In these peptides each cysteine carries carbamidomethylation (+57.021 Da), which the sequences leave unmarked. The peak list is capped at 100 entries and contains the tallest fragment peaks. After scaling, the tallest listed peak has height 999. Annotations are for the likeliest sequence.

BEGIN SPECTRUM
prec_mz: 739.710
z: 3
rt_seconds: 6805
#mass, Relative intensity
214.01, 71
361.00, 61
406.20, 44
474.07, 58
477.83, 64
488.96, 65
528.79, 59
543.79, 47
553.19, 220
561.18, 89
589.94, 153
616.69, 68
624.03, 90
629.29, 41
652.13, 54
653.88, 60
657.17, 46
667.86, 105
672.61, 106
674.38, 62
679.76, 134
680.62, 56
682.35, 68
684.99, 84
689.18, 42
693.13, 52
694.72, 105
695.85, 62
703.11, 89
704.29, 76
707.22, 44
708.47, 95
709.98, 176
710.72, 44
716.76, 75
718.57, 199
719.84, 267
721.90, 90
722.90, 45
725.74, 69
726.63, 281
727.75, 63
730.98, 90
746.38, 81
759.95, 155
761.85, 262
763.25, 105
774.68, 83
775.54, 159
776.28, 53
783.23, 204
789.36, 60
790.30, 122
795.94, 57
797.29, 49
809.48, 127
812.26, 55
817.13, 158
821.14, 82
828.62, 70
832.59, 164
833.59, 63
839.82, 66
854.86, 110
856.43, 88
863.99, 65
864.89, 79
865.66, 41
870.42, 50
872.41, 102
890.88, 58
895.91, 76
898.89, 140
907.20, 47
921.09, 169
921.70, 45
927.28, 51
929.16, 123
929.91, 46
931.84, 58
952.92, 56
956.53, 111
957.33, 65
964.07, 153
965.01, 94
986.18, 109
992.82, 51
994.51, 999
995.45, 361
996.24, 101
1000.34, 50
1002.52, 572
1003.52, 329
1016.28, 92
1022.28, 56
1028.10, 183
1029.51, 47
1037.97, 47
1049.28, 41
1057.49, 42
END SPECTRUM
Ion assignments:
y4: 406.20
y5: 553.19
y8: 870.42
y17 2+: 872.41
y18 2+: 929.16
y19 2+: 1002.52
b2: 214.01
b5: 561.18
b7: 789.36
b14 2+: 709.98
Putative peptide: NVFLSPMSISSALAM[+15.9949]VFMGAK
Match confidence: 0.80
Other candidates: NVFLSPM[+15.9949]SISSALAMVFMGAK (0.05)
These differ only in where the modification sits.
Precursor neutral mass: 2216.108 Da

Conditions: The proteins underwent trypsin digestion. The method of fragmentation was CID. Fragment m/z values are accurate only to about 0.5.